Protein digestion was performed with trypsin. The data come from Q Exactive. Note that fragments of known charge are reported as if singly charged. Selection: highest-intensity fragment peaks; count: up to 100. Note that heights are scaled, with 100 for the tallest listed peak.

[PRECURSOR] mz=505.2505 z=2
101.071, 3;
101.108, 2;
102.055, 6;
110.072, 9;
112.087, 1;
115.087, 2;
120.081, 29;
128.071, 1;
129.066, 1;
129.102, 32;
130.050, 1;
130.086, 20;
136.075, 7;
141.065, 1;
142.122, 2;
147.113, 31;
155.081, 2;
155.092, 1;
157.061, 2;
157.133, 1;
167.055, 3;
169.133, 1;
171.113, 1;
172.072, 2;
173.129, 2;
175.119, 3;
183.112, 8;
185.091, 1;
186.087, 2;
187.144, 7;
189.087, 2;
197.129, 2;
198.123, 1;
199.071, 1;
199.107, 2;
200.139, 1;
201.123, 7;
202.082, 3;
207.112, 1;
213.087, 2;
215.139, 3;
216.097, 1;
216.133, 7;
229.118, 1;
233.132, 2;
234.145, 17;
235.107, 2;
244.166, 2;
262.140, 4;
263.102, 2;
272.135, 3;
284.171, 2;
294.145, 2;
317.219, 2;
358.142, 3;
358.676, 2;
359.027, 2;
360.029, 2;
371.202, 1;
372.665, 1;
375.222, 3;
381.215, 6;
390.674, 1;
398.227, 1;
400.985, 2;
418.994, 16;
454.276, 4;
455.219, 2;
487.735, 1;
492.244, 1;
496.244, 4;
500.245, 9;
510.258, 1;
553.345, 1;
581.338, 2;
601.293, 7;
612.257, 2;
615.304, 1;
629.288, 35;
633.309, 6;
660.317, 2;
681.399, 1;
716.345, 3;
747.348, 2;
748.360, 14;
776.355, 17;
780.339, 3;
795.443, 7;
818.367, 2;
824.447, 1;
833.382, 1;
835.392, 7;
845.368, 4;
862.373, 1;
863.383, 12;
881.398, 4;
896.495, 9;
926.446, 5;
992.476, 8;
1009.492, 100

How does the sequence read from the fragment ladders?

In neutral form, the 2+ precursor at m/z 505.2505 has a mass of 1008.486 Da.

With water plus a proton (19.018) as the starting point, the y ladder from the C-terminus reads:
y1 147.113: +128.095 = K
y2 234.145: +87.032 = S
y3 381.215: +147.070 = F
y4 510.258: +129.043 = E
Step from the final y ion to the whole peptide (MH+): 499.24 = a stretch that the mass alone does not identify

Starting from a proton (1.007), the b series reads from the N-terminus:
b2 272.135: +271.128 = maybe D + R; order not shown
b3 371.202: +99.067 = V
b4 500.245: +129.043 = E
b5 629.288: +129.043 = E
b6 776.355: +147.067 = F
b7 863.383: +87.028 = S
From the last b ion to the whole peptide (MH+ - H2O): 128.10 = K

Partial sequence: [gap 271.128]VEEFSK.

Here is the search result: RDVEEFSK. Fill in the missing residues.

RD accounts for the 271.128 gap (calc. 271.128).
Total: 1008.488 Da calculated, 1008.486 Da from the precursor.

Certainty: 0.99
Peak annotations: imm. K (101.11), imm. E (102.06), imm. R-NH3 (112.09), imm. F (120.08), y1-H2O (129.10), y1-NH3 (130.09), y1 (147.11), y2-H2O (216.13), y2 (234.15), b2 (272.14), b3 (371.20), y3 (381.22), y4-H2O (492.24), p-H2O++ (496.24), b4 (500.25), y4 (510.26), a5 (601.29), b5-NH3 (612.26), b5 (629.29), a6 (748.36), b6 (776.36), a7 (835.39), b7 (863.38), p (1009.49)